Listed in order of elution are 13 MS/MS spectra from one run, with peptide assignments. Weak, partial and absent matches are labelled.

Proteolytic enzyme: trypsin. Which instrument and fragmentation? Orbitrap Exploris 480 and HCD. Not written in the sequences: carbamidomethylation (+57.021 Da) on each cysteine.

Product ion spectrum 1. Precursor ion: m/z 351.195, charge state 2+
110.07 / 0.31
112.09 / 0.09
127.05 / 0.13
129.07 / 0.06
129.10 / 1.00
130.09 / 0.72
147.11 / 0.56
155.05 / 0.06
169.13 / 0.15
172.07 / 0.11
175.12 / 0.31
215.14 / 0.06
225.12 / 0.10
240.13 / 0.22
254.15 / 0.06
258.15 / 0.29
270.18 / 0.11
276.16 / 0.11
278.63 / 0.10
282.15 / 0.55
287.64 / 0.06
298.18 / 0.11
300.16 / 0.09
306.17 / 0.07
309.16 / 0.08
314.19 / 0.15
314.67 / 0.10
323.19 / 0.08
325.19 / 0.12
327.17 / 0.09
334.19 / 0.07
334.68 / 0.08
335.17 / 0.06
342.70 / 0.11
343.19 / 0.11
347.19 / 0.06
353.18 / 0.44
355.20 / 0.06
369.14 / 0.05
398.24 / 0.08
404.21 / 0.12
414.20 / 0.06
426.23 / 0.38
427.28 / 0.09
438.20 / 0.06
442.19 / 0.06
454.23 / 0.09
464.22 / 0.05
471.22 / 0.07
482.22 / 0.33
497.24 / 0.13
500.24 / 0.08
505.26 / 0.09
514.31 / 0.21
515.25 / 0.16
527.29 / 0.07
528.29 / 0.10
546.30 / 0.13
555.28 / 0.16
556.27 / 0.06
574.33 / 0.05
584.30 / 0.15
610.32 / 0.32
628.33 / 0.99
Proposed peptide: SAPVAEK
Est. probability: 0.65
Fragment matches: 129.10 = y1-H2O, 130.09 = y1-NH3, 147.11 = y1, 258.15 = y2-H2O, 276.16 = y2, 282.15 = internal-VAE-H2O, 300.16 = internal-VAE, 347.19 = y3, 355.20 = b4, 398.24 = a5, 426.23 = b5, 527.29 = a6, 555.28 = b6

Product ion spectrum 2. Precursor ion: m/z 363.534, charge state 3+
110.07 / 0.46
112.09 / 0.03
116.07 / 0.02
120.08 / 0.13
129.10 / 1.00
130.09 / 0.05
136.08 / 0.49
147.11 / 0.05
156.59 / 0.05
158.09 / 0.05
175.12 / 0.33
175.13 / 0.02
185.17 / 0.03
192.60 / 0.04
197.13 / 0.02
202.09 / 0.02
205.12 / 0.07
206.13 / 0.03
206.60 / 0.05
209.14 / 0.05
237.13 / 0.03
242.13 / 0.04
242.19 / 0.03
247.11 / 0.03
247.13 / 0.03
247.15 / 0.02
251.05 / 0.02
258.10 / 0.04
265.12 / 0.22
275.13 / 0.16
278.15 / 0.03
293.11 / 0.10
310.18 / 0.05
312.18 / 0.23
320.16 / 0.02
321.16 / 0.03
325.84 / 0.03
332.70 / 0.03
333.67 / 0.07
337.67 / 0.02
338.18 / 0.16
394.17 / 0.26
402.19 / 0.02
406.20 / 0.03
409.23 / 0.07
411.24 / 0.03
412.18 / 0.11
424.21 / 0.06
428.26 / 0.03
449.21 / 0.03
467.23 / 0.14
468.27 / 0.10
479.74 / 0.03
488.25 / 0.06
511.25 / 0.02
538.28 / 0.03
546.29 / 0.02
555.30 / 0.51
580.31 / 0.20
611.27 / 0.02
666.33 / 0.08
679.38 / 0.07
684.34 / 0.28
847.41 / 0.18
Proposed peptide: LKYESGVHR
Est. probability: 0.99
From protein: Peptide chain release factor 1 (prfA, A0A857DP42) | Residues: 174-182 | Species: Dehalobacter restrictus
Fragment matches: 110.07 = Imm-H, 112.09 = Imm-R-NH3, 136.08 = Imm-Y, 156.59 = y2²⁺, 158.09 = y1-NH3, 175.12 = y1, 206.13 = y3²⁺, 209.14 = internal-VH-CO, 237.13 = internal-VH, 242.19 = b2, 265.12 = internal-YE-CO, 278.15 = y5²⁺, 293.11 = internal-YE, 312.18 = y2, 325.84 = y8³⁺, 333.67 = y6-H2O²⁺, 411.24 = y3, 424.21 = y7²⁺, 468.27 = y4, 479.74 = y8-NH3²⁺, 488.25 = y8²⁺, 538.28 = y5-NH3, 555.30 = y5, 666.33 = y6-H2O, 684.34 = y6, 847.41 = y7
Probable co-eluting peptide: HHHVIEYR [z=3] - 275.13 = b2, 338.18 = y2, 412.18 = b3, 467.23 = y3, 511.25 = b4, 580.31 = y4, 679.38 = y5

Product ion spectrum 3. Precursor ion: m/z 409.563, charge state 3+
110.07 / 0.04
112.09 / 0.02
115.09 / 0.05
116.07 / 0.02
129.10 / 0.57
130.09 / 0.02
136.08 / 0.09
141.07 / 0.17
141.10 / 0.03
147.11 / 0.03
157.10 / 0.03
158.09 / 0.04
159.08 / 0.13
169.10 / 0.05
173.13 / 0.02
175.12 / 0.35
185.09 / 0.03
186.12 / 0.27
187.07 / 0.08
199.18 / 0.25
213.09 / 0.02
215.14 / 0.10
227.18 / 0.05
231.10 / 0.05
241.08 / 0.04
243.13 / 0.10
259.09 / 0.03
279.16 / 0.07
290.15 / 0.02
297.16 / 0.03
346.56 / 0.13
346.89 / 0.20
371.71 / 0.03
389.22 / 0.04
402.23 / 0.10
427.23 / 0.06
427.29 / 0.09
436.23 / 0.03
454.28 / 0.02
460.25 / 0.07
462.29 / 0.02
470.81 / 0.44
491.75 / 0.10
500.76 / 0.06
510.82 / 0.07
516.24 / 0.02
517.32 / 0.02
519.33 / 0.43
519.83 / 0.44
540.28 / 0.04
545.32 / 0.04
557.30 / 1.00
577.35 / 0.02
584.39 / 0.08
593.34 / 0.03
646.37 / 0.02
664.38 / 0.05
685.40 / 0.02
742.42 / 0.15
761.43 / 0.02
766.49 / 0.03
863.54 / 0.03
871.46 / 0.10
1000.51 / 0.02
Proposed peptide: ILEEGKPAVDR
Est. probability: 0.99
Fragment matches: 112.09 = Imm-R-NH3, 158.09 = y1-NH3, 175.12 = y1, 199.18 = a2, 227.18 = b2, 279.16 = y5²⁺, 290.15 = y2, 371.71 = y7²⁺, 389.22 = y3, 427.23 = y8-H2O²⁺, 436.23 = y8²⁺, 460.25 = y4, 491.75 = y9-H2O²⁺, 500.76 = y9²⁺, 540.28 = y5-NH3, 557.30 = y5, 685.40 = y6, 742.42 = y7, 871.46 = y8, 1000.51 = y9

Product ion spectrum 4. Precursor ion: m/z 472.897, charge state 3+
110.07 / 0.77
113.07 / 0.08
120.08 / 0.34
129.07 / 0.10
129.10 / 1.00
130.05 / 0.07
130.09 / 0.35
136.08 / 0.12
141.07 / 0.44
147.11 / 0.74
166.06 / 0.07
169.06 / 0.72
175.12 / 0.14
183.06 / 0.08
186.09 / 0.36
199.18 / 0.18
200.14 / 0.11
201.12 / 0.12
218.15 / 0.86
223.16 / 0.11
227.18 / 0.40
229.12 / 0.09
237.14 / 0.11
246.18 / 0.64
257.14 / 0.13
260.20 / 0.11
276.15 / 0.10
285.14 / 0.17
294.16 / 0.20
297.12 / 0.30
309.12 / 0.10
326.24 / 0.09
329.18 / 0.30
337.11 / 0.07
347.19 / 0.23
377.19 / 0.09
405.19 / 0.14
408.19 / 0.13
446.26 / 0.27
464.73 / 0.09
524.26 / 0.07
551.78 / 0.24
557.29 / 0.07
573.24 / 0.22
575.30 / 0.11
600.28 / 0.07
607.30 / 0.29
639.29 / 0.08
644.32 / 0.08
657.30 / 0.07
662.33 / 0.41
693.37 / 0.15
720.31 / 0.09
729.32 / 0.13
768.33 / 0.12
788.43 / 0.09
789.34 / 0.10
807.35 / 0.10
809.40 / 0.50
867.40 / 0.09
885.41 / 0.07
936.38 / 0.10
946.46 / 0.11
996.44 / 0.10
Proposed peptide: EGQGVHFSEVEAK
Est. probability: 0.99
Fragment matches: 110.07 = Imm-H, 120.08 = Imm-F, 129.10 = y1-H2O, 130.09 = y1-NH3, 147.11 = y1, 169.06 = b2-H2O, 186.09 = internal-GQ, 200.14 = y2-H2O, 201.12 = y2-NH3, 218.15 = y2, 229.12 = internal-EV, 237.14 = internal-VH, 257.14 = internal-HF-CO, 285.14 = internal-HF, 294.16 = internal-GVH, 297.12 = b3-H2O, 329.18 = y3-H2O, 347.19 = y3, 446.26 = y4, 464.73 = y8-H2O²⁺, 551.78 = y10²⁺, 557.29 = y5-H2O, 575.30 = y5, 607.30 = y11-NH3²⁺, 644.32 = y12²⁺, 662.33 = y6, 809.40 = y7, 946.46 = y8

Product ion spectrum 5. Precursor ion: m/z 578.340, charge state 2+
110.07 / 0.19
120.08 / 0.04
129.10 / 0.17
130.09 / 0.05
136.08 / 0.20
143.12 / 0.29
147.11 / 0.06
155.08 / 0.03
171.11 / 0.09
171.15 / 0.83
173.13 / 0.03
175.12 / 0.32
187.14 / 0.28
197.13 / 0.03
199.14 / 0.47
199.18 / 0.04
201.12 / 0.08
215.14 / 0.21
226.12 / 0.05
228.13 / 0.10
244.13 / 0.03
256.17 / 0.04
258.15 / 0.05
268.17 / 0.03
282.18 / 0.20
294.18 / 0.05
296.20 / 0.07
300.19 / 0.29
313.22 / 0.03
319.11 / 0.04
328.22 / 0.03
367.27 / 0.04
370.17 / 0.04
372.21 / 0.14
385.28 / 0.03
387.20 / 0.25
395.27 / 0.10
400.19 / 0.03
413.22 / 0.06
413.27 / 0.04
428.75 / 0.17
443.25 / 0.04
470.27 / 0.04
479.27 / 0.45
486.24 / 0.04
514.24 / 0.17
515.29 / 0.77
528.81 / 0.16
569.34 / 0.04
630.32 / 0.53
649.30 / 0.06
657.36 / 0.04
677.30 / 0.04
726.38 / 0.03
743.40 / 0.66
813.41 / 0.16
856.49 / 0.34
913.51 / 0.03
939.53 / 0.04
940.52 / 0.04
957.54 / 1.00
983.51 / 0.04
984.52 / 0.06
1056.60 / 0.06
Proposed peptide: VVTLLDKPDR
Est. probability: 0.99
Fragment matches: 171.15 = a2, 173.13 = internal-VT-CO, 175.12 = y1, 187.14 = internal-TL-CO, 197.13 = internal-TL-H2O, 199.14 = b2, 201.12 = internal-VT, 215.14 = internal-TL, 244.13 = internal-DK, 282.18 = b3-H2O, 300.19 = b3, 328.22 = internal-TLL, 370.17 = y3-NH3, 372.21 = y6²⁺, 385.28 = a4, 387.20 = y3, 395.27 = b4-H2O, 413.27 = b4, 428.75 = y7²⁺, 443.25 = internal-TLLD, 470.27 = y8-H2O²⁺, 479.27 = y8²⁺, 515.29 = y4, 528.81 = y9²⁺, 569.34 = precursor-H2O²⁺, 630.32 = y5, 726.38 = y6-NH3, 743.40 = y6, 856.49 = y7, 939.53 = y8-H2O, 940.52 = y8-NH3, 957.54 = y8, 1056.60 = y9

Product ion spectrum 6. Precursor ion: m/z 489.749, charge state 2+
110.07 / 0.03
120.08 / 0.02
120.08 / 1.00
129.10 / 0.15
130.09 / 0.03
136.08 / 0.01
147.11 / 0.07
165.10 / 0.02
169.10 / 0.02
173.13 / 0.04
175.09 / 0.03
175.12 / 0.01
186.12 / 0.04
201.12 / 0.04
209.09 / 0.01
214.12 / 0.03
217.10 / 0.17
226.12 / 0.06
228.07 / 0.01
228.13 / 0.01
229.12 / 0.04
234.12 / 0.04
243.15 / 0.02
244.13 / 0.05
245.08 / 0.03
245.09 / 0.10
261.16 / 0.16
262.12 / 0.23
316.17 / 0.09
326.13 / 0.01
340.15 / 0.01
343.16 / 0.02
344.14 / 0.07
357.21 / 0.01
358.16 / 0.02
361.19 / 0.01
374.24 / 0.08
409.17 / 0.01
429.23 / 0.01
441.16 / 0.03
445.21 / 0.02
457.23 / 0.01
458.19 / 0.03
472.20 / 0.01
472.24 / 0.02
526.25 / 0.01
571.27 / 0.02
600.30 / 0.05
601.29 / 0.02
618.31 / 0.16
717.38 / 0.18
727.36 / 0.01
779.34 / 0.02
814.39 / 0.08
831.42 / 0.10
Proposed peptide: FNVEDLNK
Est. probability: 0.99
Fragment matches: 120.08 = Imm-F, 129.10 = y1-H2O, 130.09 = y1-NH3, 147.11 = y1, 186.12 = internal-NV-CO, 201.12 = internal-VE-CO, 214.12 = internal-NV, 228.13 = internal-LN, 229.12 = internal-VE, 234.12 = a2, 243.15 = y2-H2O, 244.13 = y2-NH3, 245.08 = internal-ED, 245.09 = b2-NH3, 261.16 = y2, 262.12 = b2, 326.13 = internal-VED-H2O, 340.15 = internal-EDL-H2O, 343.16 = internal-NVE, 344.14 = internal-VED, 357.21 = y3-NH3, 358.16 = internal-EDL, 361.19 = b3, 374.24 = y3, 457.23 = internal-VEDL, 458.19 = internal-NVED, 472.20 = internal-EDLN, 472.24 = y4-NH3, 600.30 = y5-H2O, 618.31 = y5, 717.38 = y6, 814.39 = y7-NH3, 831.42 = y7

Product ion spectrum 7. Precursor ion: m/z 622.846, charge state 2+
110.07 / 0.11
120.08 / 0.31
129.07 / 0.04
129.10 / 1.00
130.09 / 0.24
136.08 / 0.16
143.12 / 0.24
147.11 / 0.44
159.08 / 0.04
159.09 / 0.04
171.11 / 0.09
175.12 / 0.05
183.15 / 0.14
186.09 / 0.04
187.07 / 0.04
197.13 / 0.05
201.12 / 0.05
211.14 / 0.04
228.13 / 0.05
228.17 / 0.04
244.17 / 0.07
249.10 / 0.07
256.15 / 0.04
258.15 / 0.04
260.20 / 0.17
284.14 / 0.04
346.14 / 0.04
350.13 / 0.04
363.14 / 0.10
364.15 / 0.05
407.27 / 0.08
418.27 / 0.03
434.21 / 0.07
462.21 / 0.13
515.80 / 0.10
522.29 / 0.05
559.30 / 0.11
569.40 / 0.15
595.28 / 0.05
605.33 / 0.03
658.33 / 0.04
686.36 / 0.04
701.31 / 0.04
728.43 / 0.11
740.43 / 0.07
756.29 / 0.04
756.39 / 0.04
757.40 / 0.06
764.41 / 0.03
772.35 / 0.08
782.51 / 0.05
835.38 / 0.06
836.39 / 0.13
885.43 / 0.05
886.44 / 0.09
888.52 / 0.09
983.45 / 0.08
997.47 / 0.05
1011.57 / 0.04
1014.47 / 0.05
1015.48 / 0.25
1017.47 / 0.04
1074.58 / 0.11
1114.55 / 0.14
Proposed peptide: AVGEGGTAALSAIK
Est. probability: 0.90
Fragment matches: 129.10 = y1-H2O, 130.09 = y1-NH3, 143.12 = a2, 147.11 = y1, 171.11 = b2, 228.13 = b3, 260.20 = y2, 418.27 = y4, 888.52 = y10, 1074.58 = y12
Probable co-eluting peptide: KVEEAYDFIK [z=2] - 228.17 = b2, 407.27 = y3, 522.29 = y4, 756.39 = y6, 835.38 = b7, 885.43 = y7, 1014.47 = y8

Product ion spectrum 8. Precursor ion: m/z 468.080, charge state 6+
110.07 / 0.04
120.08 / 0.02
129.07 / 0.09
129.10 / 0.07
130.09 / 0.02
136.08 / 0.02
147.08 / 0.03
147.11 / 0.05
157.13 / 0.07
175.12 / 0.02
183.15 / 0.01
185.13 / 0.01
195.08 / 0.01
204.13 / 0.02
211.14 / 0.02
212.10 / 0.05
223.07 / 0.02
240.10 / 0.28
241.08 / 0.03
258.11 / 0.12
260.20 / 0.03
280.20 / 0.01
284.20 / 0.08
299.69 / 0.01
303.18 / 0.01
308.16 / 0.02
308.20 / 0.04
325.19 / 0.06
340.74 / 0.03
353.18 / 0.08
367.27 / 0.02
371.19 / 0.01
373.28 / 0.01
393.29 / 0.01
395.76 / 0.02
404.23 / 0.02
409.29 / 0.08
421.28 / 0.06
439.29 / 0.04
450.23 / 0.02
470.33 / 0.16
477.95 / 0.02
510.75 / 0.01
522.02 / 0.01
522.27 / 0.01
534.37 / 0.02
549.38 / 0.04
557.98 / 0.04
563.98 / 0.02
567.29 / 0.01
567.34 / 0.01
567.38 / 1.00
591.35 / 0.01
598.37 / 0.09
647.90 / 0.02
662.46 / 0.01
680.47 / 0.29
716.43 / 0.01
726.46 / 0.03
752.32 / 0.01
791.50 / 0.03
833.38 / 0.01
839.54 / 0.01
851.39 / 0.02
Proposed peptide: GRPATHTETSILFHTQHLGAMLTQR
Est. probability: 0.60
Fragment matches: 110.07 = Imm-H, 120.08 = Imm-F, 175.12 = y1, 303.18 = y2, 404.23 = y3, 510.75 = b10-H2O²⁺, 567.29 = b11-H2O²⁺, 833.38 = b8-NH3

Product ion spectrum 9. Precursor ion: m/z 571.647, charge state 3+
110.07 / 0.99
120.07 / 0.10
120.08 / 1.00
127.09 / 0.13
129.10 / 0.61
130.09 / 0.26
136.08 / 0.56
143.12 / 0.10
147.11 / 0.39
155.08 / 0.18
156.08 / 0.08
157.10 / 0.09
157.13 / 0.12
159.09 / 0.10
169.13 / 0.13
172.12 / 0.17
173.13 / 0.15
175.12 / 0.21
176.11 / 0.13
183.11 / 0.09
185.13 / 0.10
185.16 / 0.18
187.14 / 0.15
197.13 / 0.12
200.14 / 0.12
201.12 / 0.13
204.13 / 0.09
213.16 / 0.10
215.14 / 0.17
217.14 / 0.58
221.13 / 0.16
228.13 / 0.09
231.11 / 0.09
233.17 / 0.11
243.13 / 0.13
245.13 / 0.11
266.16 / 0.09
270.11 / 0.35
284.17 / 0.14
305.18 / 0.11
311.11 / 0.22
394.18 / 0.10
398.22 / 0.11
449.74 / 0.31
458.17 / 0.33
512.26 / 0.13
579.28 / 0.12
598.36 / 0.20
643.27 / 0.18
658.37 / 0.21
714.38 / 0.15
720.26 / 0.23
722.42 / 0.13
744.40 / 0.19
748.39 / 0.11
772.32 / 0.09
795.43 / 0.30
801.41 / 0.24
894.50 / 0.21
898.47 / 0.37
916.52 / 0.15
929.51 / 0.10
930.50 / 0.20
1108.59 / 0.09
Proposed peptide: KLENILEEPVQSWK
Est. probability: 0.60
Fragment matches: 129.10 = y1-H2O, 130.09 = y1-NH3, 147.11 = y1, 159.09 = Imm-W, 598.36 = b5, 744.40 = y6

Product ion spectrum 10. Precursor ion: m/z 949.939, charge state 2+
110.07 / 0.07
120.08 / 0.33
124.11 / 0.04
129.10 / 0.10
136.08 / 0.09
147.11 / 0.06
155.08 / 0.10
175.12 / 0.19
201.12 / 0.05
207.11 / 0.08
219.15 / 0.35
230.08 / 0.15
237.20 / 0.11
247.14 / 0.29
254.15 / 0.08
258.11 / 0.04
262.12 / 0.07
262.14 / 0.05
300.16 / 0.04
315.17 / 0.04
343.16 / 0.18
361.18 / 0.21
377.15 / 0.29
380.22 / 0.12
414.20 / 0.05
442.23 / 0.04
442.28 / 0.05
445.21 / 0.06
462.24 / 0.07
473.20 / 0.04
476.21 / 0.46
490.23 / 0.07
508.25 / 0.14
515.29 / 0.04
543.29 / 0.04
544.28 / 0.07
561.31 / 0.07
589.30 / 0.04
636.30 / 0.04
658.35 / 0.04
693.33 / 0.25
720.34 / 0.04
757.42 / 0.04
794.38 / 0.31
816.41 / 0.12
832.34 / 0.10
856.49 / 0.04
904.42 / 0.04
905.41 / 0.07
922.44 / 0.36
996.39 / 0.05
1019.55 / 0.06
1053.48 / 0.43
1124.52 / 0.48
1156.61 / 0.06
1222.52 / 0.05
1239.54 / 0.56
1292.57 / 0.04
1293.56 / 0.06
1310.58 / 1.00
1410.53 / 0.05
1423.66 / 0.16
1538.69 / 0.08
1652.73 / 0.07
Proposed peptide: VFNDIADAMQTGQFGER
Est. probability: 0.99
Fragment matches: 120.08 = Imm-F, 175.12 = y1, 219.15 = a2, 230.08 = internal-ND, 247.14 = b2, 258.11 = internal-ADA, 262.12 = internal-FN, 300.16 = internal-DIA, 343.16 = internal-NDI, 361.18 = b3, 377.15 = internal-FND, 414.20 = internal-NDIA, 476.21 = b4, 490.23 = internal-FNDI, 508.25 = y4, 589.30 = b5, 636.30 = y5, 693.33 = y6, 794.38 = y7, 905.41 = y8-NH3, 922.44 = y8, 1053.48 = y9, 1124.52 = y10, 1222.52 = y11-NH3, 1239.54 = y11, 1292.57 = y12-H2O, 1293.56 = y12-NH3, 1310.58 = y12, 1423.66 = y13, 1538.69 = b14, 1652.73 = y15

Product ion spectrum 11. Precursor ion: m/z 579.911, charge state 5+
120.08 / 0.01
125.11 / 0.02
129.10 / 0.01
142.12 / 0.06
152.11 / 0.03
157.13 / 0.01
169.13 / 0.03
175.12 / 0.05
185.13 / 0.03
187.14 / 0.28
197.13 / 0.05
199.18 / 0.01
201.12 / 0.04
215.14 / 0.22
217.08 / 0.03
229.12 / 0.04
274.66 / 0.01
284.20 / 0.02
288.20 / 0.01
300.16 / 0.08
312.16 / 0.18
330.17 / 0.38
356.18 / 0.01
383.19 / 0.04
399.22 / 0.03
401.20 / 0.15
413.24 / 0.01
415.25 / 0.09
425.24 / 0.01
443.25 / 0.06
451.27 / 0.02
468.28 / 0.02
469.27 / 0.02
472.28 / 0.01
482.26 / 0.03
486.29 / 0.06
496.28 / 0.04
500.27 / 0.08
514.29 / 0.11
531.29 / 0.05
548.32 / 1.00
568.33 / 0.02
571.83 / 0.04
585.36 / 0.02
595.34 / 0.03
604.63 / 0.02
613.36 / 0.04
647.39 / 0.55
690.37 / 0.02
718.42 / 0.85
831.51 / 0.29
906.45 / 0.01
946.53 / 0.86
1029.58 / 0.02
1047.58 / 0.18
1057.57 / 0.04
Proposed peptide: KHQDQRPAHWGLVEEPLALSSVLER
Est. probability: 0.60
Fragment matches: 175.12 = y1, 604.63 = b15³⁺, 690.37 = y6, 906.45 = b15²⁺

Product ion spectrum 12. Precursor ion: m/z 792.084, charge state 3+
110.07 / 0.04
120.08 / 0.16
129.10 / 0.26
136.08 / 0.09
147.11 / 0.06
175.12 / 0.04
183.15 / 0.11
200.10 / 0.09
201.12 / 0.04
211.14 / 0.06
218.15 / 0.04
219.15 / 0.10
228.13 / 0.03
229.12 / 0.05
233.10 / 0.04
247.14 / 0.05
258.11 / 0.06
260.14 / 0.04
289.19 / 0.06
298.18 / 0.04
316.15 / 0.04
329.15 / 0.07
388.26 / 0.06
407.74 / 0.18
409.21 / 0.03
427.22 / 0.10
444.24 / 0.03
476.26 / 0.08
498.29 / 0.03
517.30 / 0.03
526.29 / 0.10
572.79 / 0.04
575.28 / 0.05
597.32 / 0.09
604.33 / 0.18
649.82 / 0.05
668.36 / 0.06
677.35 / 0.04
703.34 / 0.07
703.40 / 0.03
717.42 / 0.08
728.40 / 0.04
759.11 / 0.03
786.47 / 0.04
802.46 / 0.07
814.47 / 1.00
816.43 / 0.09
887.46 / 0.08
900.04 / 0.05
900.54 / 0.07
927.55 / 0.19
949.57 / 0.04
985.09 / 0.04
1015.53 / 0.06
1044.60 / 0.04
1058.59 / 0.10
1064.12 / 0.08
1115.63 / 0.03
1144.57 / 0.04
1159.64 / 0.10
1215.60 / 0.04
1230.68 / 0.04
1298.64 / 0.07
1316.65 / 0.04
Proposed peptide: MKTDVQIAQEATMLPISEVAAK
Est. probability: 0.99
Fragment matches: 129.10 = y1-H2O, 147.11 = y1, 183.15 = internal-LP-CO, 200.10 = internal-AQ, 201.12 = y2-NH3, 211.14 = internal-LP, 218.15 = y2, 228.13 = internal-VQ, 229.12 = internal-EV, 233.10 = internal-TM, 258.11 = internal-QE, 260.14 = b2, 289.19 = y3, 298.18 = internal-PIS, 316.15 = internal-TDV, 329.15 = internal-AQE, 388.26 = y4, 407.74 = y8²⁺, 427.22 = internal-PISE, 444.24 = internal-KTDV, 517.30 = y5, 526.29 = internal-PISEV, 572.79 = b10²⁺, 575.28 = b5, 597.32 = internal-PISEVA, 604.33 = y6, 649.82 = b12-H2O²⁺, 703.34 = b6, 717.42 = y7, 814.47 = y8, 816.43 = b7, 887.46 = b8, 927.55 = y9, 1015.53 = b9, 1058.59 = y10, 1144.57 = b10, 1159.64 = y11, 1215.60 = b11, 1230.68 = y12, 1298.64 = b12-H2O, 1316.65 = b12

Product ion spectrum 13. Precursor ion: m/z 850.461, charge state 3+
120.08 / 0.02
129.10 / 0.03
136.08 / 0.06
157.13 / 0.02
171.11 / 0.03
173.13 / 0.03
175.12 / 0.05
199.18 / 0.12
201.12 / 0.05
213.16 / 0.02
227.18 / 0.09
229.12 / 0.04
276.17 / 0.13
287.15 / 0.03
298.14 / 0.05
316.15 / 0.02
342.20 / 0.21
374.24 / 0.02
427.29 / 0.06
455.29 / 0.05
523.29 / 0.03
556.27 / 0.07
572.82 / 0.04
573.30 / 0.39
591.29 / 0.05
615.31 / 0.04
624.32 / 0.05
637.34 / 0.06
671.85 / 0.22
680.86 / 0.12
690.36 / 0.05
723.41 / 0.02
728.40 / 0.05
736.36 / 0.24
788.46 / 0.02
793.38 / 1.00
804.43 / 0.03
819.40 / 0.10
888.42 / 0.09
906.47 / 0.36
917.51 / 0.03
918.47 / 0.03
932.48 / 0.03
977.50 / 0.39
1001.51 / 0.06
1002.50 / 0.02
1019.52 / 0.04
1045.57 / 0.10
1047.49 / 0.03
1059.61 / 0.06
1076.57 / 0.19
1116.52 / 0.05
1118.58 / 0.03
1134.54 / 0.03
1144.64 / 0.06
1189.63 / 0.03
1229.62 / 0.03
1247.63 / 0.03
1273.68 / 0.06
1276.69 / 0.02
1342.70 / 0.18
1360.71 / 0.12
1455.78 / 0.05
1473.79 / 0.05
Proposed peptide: LLDIPDHLQVESIVALGYPAETR
Est. probability: 0.99
Fragment matches: 136.08 = Imm-Y, 171.11 = internal-VA, 173.13 = internal-SI-CO, 175.12 = y1, 199.18 = a2, 201.12 = internal-SI, 213.16 = internal-IV, 227.18 = b2, 229.12 = internal-LD, 276.17 = y2, 287.15 = y5²⁺, 298.14 = internal-PAE, 316.15 = internal-VES, 342.20 = b3, 427.29 = a4, 455.29 = b4, 523.29 = b9²⁺, 556.27 = y5-NH3, 572.82 = b10²⁺, 573.30 = y5, 591.29 = internal-PDHLQ, 637.34 = b11²⁺, 671.85 = b12-H2O²⁺, 680.86 = b12²⁺, 690.36 = internal-PDHLQV, 728.40 = b13-H2O²⁺, 736.36 = y6, 793.38 = y7, 804.43 = b7, 906.47 = y8, 917.51 = b8, 977.50 = y9, 1045.57 = b9, 1076.57 = y10, 1144.64 = b10, 1273.68 = b11, 1276.69 = y12, 1342.70 = b12-H2O, 1360.71 = b12, 1455.78 = b13-H2O, 1473.79 = b13